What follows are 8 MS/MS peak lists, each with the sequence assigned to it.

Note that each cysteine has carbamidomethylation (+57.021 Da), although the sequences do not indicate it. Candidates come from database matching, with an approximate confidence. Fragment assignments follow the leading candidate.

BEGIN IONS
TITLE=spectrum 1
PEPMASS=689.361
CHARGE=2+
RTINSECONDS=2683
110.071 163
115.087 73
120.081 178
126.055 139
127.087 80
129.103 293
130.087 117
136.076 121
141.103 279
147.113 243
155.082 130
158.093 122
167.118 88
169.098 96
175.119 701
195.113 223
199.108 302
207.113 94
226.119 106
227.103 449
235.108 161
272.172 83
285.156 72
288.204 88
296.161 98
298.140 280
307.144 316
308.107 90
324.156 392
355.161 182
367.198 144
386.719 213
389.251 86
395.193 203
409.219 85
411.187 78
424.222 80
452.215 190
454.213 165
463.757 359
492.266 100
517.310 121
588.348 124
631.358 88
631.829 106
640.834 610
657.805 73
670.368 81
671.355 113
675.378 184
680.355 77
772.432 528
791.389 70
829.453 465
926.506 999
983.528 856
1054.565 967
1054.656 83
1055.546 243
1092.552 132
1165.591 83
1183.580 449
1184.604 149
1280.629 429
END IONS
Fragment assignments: 926.506: y(9); 1054.565: y(11); 983.528: y(10); 175.119: y(1); 640.834: y(13)²⁺; 772.432: y(7); 829.453: y(8); 227.103: internal PE; 324.156: b(3); 463.757: y(9)²⁺; 199.108: internal PE-CO; 298.140: internal PEA; 195.113: b(2); 386.719: y(7)²⁺; 395.193: b(4); 452.215: b(5); 675.378: y(6); 355.161: internal PEAG; 367.198: a(4); 155.082: internal GP; 588.348: y(5); 158.093: y(1)-NH3; 517.310: y(4); 226.119: internal AGP; 631.829: y(13)-H2O²⁺; 492.266: y(10)²⁺; 296.161: a(3); 167.118: a(2); 288.204: y(2); 389.251: y(3); 1165.591: y(12)-H2O; 424.222: a(5); 127.087: internal GP-CO; 680.355: precursor-H2O²⁺
Proposed peptide: PPEAGPGPSAQTIR
Estimated confidence: firm
Intensity explained: 67% | Precursor neutral mass: 1376.707 Da | Order taken from the database: none

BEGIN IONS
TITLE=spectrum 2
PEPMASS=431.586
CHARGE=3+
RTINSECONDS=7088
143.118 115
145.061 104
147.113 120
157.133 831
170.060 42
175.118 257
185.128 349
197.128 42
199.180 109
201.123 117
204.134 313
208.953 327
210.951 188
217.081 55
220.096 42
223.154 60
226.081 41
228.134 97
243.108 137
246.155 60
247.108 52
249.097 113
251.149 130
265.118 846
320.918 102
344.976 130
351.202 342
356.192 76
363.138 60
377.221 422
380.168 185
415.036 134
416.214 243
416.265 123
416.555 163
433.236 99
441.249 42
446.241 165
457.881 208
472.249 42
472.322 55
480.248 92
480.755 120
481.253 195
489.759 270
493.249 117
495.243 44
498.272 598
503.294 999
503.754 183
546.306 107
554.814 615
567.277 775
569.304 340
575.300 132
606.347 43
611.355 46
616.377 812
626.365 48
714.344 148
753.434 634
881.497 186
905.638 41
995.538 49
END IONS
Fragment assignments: 503.294: y(5); 157.133: a(2); 616.377: y(6); 753.434: y(7); 554.814: y(10)²⁺; 498.272: y(9)²⁺; 377.221: y(7)²⁺; 185.128: b(2); 489.759: y(9)-NH3²⁺; 175.118: y(1); 881.497: y(8); 380.168: internal NQH; 243.108: internal NQ; 251.149: internal HL; 416.265: y(4); 201.123: internal LS; 493.249: internal INQH; 546.306: y(10)-NH3²⁺; 145.061: internal SG; 228.134: internal IN; 356.192: internal INQ; 246.155: y(2); 223.154: internal HL-CO; 995.538: y(9); 611.355: y(11)²⁺; 441.249: y(8)²⁺
Proposed peptide: ALINQHLSGLAR
Estimated confidence: firm
Intensity explained: 54% | Precursor neutral mass: 1291.736 Da | Order taken from the database: G9-L10

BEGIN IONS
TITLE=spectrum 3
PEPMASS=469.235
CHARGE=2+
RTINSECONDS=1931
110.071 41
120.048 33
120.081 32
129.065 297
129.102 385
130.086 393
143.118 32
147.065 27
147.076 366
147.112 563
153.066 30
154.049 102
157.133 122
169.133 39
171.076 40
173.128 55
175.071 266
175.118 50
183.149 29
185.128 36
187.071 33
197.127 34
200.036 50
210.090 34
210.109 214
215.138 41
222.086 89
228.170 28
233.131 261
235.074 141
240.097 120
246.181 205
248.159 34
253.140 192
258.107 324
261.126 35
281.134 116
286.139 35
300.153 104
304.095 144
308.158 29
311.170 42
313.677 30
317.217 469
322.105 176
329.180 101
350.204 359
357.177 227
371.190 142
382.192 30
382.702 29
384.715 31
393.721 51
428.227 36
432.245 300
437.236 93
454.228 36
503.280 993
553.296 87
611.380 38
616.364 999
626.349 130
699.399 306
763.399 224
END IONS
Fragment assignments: 616.364: y(6); 503.280: y(5); 147.112: y(1); 317.217: y(3); 130.086: y(1)-NH3; 129.102: y(1)-H2O; 147.076: a(2); 258.107: b(3)-CH4SO; 699.399: y(7)-CH4SO; 432.245: y(4); 175.071: b(2); 233.131: internal M[Oxidation]I-CO; 357.177: internal ADAV; 763.399: y(7); 246.181: y(2); 322.105: b(3); 304.095: b(3)-H2O; 371.190: b(4)-CH4SO; 235.074: internal SM[Oxidation]; 157.133: internal IA-CO; 300.153: internal IAD; 437.236: precursor-CH4SO²⁺; 185.128: internal IA; 261.126: internal M[Oxidation]I; 286.139: internal DAV; 187.071: internal AD; 228.170: y(2)-H2O
Proposed peptide: SSM[Oxidation]IADAVK
Estimated confidence: firm
Intensity explained: 73% | Precursor neutral mass: 936.455 Da | Order taken from the database: none

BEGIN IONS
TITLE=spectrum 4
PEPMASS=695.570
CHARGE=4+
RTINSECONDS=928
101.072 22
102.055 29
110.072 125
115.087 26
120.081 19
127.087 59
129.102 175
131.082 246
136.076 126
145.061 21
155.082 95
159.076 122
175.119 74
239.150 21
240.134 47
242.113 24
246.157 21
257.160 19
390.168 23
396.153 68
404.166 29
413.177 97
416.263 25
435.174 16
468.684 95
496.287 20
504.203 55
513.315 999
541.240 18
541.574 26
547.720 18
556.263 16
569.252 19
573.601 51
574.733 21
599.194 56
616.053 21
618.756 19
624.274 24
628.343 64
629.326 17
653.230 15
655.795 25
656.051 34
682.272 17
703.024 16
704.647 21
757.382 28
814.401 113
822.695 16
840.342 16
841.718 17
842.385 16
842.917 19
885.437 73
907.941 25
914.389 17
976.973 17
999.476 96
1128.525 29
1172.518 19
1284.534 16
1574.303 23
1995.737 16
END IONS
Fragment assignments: 513.315: y(5); 131.082: a(2); 110.072: imm(H); 159.076: b(2); 814.401: y(8); 413.177: internal PGSGN; 999.476: y(10); 155.082: internal PG; 175.119: y(1); 885.437: y(9); 628.343: y(6); 127.087: internal PG-CO; 1128.525: y(11); 102.055: imm(E); 757.382: y(7); 416.263: y(4); 242.113: internal PGS; 101.072: imm(Q); 574.733: b(12)-NH3²⁺; 145.061: internal GS; 246.157: y(2); 496.287: y(5)-NH3; 257.160: y(5)²⁺; 842.917: y(17)²⁺; 547.720: b(11)²⁺; 841.718: y(25)³⁺; 822.695: y(24)³⁺; 556.263: y(11)-NH3²⁺
Proposed peptide: SAPGSGNPCHEASAAQKENAGEDPGLAR as its M+1 isotope
Estimated confidence: good
Intensity explained: 67% | Precursor neutral mass: 2778.251 Da (M+1 peak) | Order taken from the database: S1-A2, S5-E11, A12-K17, G25-L26

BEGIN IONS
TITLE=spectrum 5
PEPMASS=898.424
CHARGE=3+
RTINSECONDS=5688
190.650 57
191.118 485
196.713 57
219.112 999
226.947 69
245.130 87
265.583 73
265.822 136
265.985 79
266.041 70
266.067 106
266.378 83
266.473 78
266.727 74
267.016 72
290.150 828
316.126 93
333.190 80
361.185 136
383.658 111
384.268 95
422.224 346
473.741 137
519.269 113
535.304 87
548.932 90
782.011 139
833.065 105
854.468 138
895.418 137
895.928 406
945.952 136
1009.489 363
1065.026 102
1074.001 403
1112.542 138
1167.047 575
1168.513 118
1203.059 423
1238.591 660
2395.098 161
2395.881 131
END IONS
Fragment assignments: 219.112: b(2); 290.150: b(3); 1167.047: y(20)²⁺; 191.118: a(2); 1074.001: y(19)²⁺; 1009.489: y(18)²⁺; 422.224: y(4); 1112.542: y(10); 854.468: y(8); 895.418: y(16)²⁺; 361.185: b(4); 316.126: internal WE; 535.304: y(5); 333.190: a(4)
Proposed peptide: FAAAWEEVGDTFEKEETFALSSTK
Estimated confidence: good
Intensity explained: 55% | Precursor neutral mass: 2692.250 Da | Order taken from the database: F1-A2, E7-V8, G9-K14, T17-A19, S21-K24

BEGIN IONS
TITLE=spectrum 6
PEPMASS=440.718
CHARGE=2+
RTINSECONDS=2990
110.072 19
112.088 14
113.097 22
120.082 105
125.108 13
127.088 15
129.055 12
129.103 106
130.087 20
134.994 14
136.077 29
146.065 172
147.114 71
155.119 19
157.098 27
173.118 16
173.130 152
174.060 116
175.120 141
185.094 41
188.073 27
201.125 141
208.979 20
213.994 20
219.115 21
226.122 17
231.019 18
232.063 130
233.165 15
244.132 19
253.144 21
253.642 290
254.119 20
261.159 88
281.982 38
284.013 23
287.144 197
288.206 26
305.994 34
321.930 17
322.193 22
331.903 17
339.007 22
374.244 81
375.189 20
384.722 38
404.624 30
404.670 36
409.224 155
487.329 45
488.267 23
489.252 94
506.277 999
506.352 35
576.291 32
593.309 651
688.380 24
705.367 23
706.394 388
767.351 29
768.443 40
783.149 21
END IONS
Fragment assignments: 506.277: y(4); 593.309: y(5); 706.394: y(6); 253.642: y(4)²⁺; 409.224: y(3); 173.130: internal LS-CO; 175.120: y(1); 201.125: internal LS; 120.082: imm(F); 489.252: y(4)-NH3; 185.094: internal SP; 157.098: internal SP-CO; 688.380: y(6)-H2O; 488.267: y(4)-H2O; 322.193: y(2); 112.088: imm(R-NH3)
Proposed peptide: [Carbamyl]-MLSPSFR
Estimated confidence: good
Intensity explained: 64% | Precursor neutral mass: 879.421 Da | Order taken from the database: none

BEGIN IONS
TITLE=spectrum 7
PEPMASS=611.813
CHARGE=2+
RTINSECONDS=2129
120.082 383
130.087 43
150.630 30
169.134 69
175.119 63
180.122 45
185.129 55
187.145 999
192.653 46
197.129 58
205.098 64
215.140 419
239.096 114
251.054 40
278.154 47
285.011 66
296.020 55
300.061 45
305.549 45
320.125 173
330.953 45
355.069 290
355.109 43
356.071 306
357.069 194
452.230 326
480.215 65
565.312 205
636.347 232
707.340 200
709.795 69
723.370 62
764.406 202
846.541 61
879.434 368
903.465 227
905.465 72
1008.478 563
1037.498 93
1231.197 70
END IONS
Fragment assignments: 187.145: a(2); 1008.478: y(8); 215.140: b(2); 879.434: y(7); 452.230: y(3); 636.347: y(5); 565.312: y(4); 764.406: y(6); 175.119: y(1); 197.129: b(2)-H2O; 185.129: internal AL
Proposed peptide: TLEDQALYNR
Estimated confidence: good
Intensity explained: 53% | Precursor neutral mass: 1221.611 Da | Order taken from the database: T1-L2, Y8-N9

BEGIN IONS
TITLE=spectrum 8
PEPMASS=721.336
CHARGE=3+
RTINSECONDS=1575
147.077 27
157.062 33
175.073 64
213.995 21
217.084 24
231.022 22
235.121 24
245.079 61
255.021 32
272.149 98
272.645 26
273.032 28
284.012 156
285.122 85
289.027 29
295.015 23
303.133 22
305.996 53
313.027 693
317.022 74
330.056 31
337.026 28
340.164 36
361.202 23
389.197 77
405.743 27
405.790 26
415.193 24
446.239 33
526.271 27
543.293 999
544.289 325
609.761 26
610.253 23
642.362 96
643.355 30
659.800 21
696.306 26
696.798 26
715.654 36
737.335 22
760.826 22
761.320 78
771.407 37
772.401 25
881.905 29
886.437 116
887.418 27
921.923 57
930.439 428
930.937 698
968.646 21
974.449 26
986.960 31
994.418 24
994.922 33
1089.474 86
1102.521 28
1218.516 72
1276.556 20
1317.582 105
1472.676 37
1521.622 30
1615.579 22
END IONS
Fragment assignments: 543.293: y(6); 930.937: y(19)²⁺ M+1; 930.439: y(19)²⁺; 886.437: y(9); 272.149: y(6)²⁺; 642.362: y(7); 285.122: b(3)-H2O; 389.197: internal PGPH; 175.073: b(2); 245.079: internal ED; 921.923: y(19)-NH3²⁺; 771.407: y(8); 715.654: precursor-NH3³⁺; 340.164: internal PGGQ; 157.062: b(2)-H2O; 446.239: y(5); 881.905: y(18)²⁺; 1102.521: y(11); 147.077: a(2); 526.271: y(6)-NH3; 696.306: b(14)²⁺; 217.084: internal SE; 235.121: internal PH; 303.133: b(3); 760.826: b(15)²⁺; 1276.556: b(13)
Proposed peptide: SSQPGPHPNASSEDEVPGGQGK
Estimated confidence: good
Intensity explained: 57% | Precursor neutral mass: 2160.986 Da | Order taken from the database: G5-S11, S12-E13, G18-K22

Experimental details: Biological source: Homo sapiens. Note that fragmentation was by HCD.